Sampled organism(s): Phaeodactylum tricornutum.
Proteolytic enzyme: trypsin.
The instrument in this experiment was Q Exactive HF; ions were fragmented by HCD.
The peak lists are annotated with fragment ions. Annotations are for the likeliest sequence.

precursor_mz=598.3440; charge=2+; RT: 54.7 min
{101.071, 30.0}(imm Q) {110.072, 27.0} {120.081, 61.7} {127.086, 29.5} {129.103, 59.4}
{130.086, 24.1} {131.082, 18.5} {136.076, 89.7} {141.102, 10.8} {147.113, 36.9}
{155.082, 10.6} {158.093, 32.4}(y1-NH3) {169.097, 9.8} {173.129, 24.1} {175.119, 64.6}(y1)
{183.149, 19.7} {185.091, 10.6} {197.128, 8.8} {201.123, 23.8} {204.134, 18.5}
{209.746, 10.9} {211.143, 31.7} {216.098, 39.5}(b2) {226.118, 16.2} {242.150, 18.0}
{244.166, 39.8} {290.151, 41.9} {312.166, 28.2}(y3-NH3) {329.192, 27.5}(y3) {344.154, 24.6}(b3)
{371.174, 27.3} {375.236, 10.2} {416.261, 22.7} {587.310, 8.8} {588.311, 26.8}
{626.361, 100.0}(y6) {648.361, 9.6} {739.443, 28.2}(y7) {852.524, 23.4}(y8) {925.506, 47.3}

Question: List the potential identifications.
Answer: SQQLLPSIPGR (confident)